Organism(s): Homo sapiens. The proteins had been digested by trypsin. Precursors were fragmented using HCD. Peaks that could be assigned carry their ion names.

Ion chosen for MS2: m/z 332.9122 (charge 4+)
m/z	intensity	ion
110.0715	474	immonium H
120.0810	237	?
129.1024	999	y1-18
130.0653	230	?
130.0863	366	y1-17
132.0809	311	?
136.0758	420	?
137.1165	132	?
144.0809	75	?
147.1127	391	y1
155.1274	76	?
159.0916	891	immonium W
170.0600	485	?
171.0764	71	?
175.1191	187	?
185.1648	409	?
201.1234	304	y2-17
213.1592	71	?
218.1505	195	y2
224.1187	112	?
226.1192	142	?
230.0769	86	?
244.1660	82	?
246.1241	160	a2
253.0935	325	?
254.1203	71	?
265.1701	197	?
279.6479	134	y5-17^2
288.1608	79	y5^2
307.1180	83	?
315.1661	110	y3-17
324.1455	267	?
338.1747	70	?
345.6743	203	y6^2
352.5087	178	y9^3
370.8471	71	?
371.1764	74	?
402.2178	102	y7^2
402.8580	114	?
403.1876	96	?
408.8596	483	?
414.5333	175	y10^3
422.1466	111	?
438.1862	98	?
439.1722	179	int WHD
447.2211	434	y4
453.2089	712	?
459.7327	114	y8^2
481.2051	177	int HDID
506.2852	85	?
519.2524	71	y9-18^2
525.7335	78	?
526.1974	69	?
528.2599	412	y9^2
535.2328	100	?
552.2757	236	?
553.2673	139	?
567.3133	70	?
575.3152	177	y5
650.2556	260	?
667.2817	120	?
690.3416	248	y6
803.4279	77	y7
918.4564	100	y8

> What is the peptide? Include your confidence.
{"SWHDIDKDNAK": 0.99}

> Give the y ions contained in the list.
y1, y2, y4, y5, y6, y7, y8, y9 and y10.

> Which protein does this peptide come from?
Protein transport protein Sec23A (SEC23A, Q15436), residues 312 to 322.